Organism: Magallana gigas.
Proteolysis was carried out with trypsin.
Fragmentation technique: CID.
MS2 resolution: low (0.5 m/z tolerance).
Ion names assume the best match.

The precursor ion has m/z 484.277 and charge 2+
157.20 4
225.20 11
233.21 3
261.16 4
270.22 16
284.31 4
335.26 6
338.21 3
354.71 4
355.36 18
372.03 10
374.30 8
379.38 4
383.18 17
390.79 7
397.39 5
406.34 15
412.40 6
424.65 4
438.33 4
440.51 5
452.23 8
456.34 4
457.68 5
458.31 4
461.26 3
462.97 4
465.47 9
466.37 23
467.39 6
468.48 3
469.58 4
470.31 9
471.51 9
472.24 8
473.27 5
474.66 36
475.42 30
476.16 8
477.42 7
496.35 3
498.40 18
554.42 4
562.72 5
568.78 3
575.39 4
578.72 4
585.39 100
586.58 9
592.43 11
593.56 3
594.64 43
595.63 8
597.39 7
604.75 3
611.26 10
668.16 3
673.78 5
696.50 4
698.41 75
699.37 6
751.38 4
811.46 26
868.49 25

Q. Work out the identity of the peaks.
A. {"335.26": "y(3) +STK", "498.40": "y(4) +Y", "585.39": "y(5) +S", "698.41": "y(6) +L", "811.46": "y(7) +L", "406.34": "y(7)++", "868.49": "y(8) +G", "157.20": "b(2) +VG", "270.22": "b(3) +L", "383.18": "b(4) +L", "470.31": "b(5) +S", "452.23": "b(5)-H2O", "586.58": "y(5) 13C", "699.37": "y(6) 13C"}

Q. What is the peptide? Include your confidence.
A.
#1 VGLLSYSTK, confident, 99%

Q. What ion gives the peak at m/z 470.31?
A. The signal at m/z 470.31 corresponds to b(5), namely the first 5 residues (VGLLS), charge 1+.